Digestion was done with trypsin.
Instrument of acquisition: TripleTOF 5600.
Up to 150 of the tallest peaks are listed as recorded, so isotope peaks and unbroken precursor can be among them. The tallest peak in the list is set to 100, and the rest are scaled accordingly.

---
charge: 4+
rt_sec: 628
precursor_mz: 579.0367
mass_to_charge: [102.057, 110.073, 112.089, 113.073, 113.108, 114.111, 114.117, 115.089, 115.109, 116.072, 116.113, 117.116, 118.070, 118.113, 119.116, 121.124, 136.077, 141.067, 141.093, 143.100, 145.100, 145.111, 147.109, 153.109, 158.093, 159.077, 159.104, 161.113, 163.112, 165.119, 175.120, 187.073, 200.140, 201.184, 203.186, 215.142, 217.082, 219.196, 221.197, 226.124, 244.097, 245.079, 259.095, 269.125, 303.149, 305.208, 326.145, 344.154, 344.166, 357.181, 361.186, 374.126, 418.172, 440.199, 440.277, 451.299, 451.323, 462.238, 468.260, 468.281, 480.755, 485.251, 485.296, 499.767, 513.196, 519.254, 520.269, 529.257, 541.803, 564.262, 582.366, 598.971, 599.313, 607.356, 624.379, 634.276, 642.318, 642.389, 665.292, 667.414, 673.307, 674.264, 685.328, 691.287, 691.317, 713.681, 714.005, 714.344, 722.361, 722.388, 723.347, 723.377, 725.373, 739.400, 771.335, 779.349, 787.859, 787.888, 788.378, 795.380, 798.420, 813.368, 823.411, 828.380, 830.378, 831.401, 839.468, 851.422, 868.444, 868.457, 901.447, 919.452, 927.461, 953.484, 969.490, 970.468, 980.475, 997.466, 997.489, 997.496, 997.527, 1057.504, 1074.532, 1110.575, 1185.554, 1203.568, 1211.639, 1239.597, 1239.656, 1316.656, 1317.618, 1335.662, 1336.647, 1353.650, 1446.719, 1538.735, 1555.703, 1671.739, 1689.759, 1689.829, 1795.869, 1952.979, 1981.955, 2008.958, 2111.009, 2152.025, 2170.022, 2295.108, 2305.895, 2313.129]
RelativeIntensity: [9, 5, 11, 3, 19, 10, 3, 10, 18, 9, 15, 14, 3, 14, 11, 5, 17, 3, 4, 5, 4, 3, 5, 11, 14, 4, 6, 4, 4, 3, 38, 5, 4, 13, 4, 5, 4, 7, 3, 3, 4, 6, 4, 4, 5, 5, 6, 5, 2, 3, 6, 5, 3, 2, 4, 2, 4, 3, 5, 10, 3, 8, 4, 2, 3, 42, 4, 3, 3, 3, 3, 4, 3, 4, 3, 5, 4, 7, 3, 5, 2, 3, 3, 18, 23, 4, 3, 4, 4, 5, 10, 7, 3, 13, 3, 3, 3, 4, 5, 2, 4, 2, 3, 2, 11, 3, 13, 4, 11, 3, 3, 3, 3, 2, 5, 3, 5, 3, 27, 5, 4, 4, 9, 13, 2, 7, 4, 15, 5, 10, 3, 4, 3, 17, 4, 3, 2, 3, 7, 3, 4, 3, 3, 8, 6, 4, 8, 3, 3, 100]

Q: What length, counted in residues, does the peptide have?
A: It contains 17 residues.

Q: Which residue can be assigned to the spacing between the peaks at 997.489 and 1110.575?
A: A difference of 113.086 is observed; it matches leucine or isoleucine (L/I), residue mass 113.084.

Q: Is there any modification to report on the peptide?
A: Yes. What should be reported: an iTRAQ 8-plex tag on the N-terminus and deamidation on N3.

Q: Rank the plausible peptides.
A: [iTRAQ8plex]-YRN[Deamidated]EELENLRGDGTGER (secure)

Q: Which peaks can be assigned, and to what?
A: 2313.129: prec, 519.254: y5, 175.120: y1, 997.489: b5, 113.108: reporter ion, 691.287: y7, 115.109: reporter ion, 136.077: immonium Y, 1353.650: b8, 116.113: reporter ion, 1239.597: b7, 118.113: reporter ion, 158.093: y1-17, 117.116: reporter ion, 1110.575: b6, 739.400: b3, 112.089: immonium R-17, 119.116: reporter ion, 830.378: y8-17, 868.444: b4, 114.111: reporter ion, 723.347: y13(2+), 468.281: b1, 1316.656: y12, 1074.532: y10, 1203.568: y11, 1689.759: y15, 245.079: int. N[Deamidated]E, 361.186: y3, 344.154: y3-17, 722.388: b3-17, 187.073: int. GE, 969.490: a5, 980.475: b5-17, 634.276: y6, 1335.662: b8-18, 598.971: b12(3+), 440.277: a1, 714.344: y13-18(2+), 1057.504: y10-17, 787.888: y14(2+), 607.356: b2-17, 713.681: b16(3+), 217.082: int. N[Deamidated]E-28, 159.077: int. GT, 851.422: b4-17, 624.379: b2, 480.755: y9(2+), 674.264: y7-17, 141.067: int. GT-18, 114.117: reporter ion, 725.373: b9-17(2+), 462.238: y4, 1952.979: b14, 529.257: y10-17(2+), 1671.739: y15-18, 779.349: y14-17(2+), 1336.647: b8-17, 1185.554: y11-18